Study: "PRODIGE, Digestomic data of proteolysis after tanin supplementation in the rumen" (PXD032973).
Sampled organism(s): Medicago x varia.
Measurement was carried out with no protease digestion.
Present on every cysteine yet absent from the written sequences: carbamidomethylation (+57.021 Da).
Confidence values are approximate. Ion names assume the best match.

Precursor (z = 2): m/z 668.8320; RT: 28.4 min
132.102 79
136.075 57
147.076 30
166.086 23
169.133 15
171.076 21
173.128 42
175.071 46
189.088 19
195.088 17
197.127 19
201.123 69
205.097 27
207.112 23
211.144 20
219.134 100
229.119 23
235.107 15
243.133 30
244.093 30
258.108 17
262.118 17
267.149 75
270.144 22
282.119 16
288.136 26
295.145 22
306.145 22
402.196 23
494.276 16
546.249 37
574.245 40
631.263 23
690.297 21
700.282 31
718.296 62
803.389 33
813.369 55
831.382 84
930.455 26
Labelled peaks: y1 (132.102), internal SS-CO (147.076), internal TS-H2O (171.076), internal SS (175.071), internal TS (189.088), internal HG (195.088), y2-H2O (201.123), a2 (207.112), y2 (219.134), b2 (235.107), internal HGS (282.119), b3-H2O (288.136), b3 (306.145), a5 (546.249), b5 (574.245), b6 (631.263), b7-H2O (700.282), b7 (718.296), a8 (803.389), b8-H2O (813.369), b8 (831.382), b9 (930.455)
Plausible peptides:
  FSAMHGSLVTSSL | 99%
Mods: none | Molecular formula: C58H93N15O19S | Monoisotopic mass: 1335.6493 Da | Error: +0.1 ppm | Share of listed intensity explained: 64%